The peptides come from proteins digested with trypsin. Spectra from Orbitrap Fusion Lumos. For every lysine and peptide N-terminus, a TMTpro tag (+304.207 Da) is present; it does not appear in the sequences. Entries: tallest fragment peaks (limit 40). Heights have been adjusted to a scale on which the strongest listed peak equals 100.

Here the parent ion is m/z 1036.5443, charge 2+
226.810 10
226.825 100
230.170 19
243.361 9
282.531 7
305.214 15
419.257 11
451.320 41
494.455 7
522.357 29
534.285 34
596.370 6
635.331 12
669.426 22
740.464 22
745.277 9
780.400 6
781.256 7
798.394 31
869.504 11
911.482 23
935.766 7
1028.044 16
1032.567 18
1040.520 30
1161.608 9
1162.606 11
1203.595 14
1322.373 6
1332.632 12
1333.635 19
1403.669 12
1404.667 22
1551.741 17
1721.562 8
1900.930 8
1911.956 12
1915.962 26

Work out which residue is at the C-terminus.
Residue: lysine (K).

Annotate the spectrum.
- 451.320: y1 +K
- 522.357: y2 +A
- 669.426: y3 +F
- 740.464: y4 +A
- 869.504: y5 +E
- 1032.567: y6 +Y
- 1161.608: y7 +E
- 419.257: b1 +N
- 534.285: b2 +D
- 635.331: b3 +T
- 798.394: b4 +Y
- 911.482: b5 +L
- 1040.520: b6 +E
- 1203.595: b7 +Y
- 1332.632: b8 +E
- 1403.669: b9 +A
- 1028.044: prec-NH3++
- 305.214: intact tag
- 1162.606: y7 13C
- 1333.635: b8 13C

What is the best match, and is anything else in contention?
NDTYLEYEAFAK
Estimated confidence: 99%
Not ruled out: none in contention

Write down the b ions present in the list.
b1, b2, b3, b4, b5, b6, b7, b8 and b9.

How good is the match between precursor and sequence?
Error -0.9 ppm vs. calculated m/z 1036.5452.